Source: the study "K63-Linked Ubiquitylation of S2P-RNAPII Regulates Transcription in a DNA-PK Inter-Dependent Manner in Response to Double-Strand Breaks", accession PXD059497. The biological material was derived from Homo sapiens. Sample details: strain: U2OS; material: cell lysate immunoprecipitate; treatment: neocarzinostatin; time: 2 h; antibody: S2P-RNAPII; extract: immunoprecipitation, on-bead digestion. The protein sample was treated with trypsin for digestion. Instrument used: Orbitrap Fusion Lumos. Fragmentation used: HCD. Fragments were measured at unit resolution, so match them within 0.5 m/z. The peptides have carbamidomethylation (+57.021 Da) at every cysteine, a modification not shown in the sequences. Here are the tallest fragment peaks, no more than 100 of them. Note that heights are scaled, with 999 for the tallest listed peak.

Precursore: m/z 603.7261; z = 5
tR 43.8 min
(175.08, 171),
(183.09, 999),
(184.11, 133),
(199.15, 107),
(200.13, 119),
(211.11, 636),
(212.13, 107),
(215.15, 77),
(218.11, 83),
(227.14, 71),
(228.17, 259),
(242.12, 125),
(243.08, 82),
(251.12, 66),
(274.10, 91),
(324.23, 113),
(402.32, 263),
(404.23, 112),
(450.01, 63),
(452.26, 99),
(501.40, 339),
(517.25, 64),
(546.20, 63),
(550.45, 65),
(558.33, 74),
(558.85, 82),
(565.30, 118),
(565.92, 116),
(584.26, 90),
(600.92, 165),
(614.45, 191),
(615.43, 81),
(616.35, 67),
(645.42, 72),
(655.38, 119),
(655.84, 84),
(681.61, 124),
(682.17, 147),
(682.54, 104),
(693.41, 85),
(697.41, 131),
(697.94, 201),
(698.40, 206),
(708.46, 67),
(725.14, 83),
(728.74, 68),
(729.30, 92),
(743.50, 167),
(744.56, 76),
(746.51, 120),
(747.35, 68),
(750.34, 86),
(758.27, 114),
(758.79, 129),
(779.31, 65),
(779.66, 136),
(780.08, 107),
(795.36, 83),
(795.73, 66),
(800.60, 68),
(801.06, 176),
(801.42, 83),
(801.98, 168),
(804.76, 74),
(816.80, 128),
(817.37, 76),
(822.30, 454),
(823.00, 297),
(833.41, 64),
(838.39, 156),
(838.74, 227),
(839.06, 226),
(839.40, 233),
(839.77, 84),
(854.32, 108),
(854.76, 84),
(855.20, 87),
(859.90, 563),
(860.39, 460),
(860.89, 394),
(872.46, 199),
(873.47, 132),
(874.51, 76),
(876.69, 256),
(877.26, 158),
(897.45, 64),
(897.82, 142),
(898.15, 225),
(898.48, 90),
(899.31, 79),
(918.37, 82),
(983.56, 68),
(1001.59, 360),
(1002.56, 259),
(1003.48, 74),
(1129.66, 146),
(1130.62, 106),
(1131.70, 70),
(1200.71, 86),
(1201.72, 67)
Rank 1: VKPLLQVSRQEEEM[+15.9949]MAKEEELVKVR
Confidence: 0.55
Not ruled out: VKPLLQVSRQEEEMM[+15.9949]AKEEELVKVR 0.40
These differ only in where the modification sits.
Taxon: Homo sapiens
Assignments under the best match:
  175.08 y1
  211.11 b2-NH3
  228.17 b2
  251.12 y4^2
  274.10 y2
  402.32 y3
  501.40 y4
  565.30 y9^2
  614.45 y5
  615.43 y5 isotope
  743.50 y6
  744.56 y6 isotope
  822.30 y20^3
  859.90 y21^3 or y14-H2O^2
  872.46 y7
  873.47 y7 isotope
  983.56 y8-H2O
  1001.59 y8
  1002.56 y8 isotope
  1129.66 y9
  1130.62 y9 isotope
  1200.71 y10
  1201.72 y10 isotope